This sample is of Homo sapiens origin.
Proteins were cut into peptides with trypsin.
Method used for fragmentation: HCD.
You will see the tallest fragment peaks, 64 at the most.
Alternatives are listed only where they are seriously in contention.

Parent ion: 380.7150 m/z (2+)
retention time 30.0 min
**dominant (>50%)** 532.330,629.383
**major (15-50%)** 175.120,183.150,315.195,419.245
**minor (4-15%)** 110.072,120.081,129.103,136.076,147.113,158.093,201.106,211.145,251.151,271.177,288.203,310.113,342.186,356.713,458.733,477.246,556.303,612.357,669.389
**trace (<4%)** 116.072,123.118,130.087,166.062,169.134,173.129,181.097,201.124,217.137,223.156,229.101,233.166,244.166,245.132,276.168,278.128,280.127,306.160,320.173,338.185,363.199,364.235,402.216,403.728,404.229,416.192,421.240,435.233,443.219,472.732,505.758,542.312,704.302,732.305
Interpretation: MPIMLR
Estimated confidence: 0.98
Elemental formula: C33H61N9O7S2
Explained intensity: 69%
Bond coverage: 5 of 5
Source protein: DNA-directed RNA polymerase III subunit RPC2 (POLR3B, Q9NW08)
Location: 136-141
Organism: Homo sapiens
Observed mass: 759.415 Da
Order taken from the database: none
Annotated peaks: y1 (175.120), y2 (288.203), y3 (419.245), y4 (532.330), y5 (629.383), y5++ (315.195), b2 (229.101), b3 (342.186), y1-NH3 (158.093), y2-NH3 (271.177), y3-NH3 (402.216), y5-NH3 (612.357), a2 (201.106), int. PI-CO (183.150), int. PI (211.145), int. IM-CO (217.137), int. IM (245.132)